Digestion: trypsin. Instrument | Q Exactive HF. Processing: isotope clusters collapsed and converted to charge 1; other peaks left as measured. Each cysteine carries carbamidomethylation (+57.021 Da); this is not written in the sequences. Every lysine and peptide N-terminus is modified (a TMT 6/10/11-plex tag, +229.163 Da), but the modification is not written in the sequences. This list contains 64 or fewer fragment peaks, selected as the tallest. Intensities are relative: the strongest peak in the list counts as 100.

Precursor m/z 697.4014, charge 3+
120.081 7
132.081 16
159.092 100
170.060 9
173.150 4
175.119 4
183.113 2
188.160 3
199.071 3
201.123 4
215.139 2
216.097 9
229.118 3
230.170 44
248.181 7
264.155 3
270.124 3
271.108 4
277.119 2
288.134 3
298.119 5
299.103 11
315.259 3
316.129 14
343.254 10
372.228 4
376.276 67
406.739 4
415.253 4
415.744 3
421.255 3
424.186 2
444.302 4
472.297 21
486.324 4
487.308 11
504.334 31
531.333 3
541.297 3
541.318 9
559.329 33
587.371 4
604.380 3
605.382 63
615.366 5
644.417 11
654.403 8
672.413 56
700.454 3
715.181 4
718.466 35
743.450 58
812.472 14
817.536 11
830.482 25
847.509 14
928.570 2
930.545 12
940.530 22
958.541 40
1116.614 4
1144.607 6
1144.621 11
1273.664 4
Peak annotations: 376.276 -> y1, 504.334 -> y2, 605.382 -> y3, 718.466 -> y4, 817.536 -> y5, 343.254 -> b1, 472.297 -> b2, 559.329 -> b3, 672.413 -> b4, 743.450 -> b5, 830.482 -> b6, 958.541 -> b7, 1144.621 -> b8, 1273.664 -> b9, 486.324 -> y2-18, 487.308 -> y2-17, 587.371 -> y3-18, 700.454 -> y4-18, 928.570 -> y6-18, 541.318 -> b3-18, 654.403 -> b4-18, 812.472 -> b6-18, 940.530 -> b7-18, 315.259 -> a1, 444.302 -> a2, 531.333 -> a3, 644.417 -> a4, 930.545 -> a7, 183.113 -> int. SL-18, 201.123 -> int. SL, 215.139 -> int. LT, 216.097 -> int. SQ, 229.118 -> int. EV, 288.134 -> int. WE-28, 298.119 -> int. WE-18, 316.129 -> int. WE, 159.092 -> Imm-W, 230.170 -> whole tag
Matches:
1. LESLASQWEVLTQK 99%
Mods: only the fixed ones | Formula: C89[13C]8H158N20[15N]2O28 | Calculated mass: 2089.1825 Da | Backbone bonds with an ion: 13 of 13 | Stretches of unproven order: none